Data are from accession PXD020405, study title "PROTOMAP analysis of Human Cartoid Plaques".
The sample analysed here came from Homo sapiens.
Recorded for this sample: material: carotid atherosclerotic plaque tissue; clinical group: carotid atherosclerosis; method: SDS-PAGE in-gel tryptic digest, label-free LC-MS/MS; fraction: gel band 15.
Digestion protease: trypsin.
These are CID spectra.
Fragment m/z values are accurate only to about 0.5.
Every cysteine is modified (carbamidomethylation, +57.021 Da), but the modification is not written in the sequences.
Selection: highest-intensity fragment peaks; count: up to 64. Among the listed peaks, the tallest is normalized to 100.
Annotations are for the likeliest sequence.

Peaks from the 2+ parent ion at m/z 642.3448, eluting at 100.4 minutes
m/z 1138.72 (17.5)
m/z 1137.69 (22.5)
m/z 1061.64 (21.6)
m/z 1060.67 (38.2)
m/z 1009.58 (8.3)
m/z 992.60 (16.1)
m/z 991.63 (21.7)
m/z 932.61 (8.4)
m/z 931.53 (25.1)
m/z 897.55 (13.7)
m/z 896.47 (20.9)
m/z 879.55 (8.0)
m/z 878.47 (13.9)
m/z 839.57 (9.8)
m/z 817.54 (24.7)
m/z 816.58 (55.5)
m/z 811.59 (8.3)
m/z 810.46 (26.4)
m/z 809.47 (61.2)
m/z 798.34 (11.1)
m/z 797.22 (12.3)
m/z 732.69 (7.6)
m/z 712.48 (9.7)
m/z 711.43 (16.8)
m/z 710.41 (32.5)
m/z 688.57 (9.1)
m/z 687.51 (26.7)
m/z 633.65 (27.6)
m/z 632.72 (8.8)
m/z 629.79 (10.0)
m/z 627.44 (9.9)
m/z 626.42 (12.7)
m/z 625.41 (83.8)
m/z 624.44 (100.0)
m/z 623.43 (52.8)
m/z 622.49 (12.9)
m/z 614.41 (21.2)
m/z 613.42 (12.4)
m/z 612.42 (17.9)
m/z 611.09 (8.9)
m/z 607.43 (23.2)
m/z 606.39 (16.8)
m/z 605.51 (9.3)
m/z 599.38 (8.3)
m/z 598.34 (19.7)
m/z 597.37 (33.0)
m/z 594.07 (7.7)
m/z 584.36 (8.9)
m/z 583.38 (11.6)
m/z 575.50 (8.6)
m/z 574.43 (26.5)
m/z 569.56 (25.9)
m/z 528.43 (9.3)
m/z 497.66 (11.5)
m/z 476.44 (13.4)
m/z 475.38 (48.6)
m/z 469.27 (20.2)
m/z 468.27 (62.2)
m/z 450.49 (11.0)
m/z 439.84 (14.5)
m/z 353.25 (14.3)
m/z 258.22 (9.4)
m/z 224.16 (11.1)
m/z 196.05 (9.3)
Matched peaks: 224.16: b2-NH3, 468.27: b4, 469.27: b4 iso1, 574.43: y5, 575.50: y5 iso1, 597.37: b5, 633.65: prec-H2O++, 687.51: y6, 688.57: y6 iso1, 710.41: b6, 711.43: b6 iso1, 816.58: y7, 817.54: y7 iso1, 878.47: b8-H2O, 896.47: b8, 897.55: b8 iso1, 1137.69: b10, 1138.72: b10 iso1
Leading candidate: (-17.03)-QENIELGEKLK
Est. probability: 0.98
Formula: C56H94N14O20
Precursor error: -1.4 ppm
Source protein: Gamma-taxilin (TXLNG, Q9NUQ3)
Species: Homo sapiens
Observed mass: 1282.675 Da
Residues whose order the peaks leave open: Q1-I4, G7-E8, K9-L10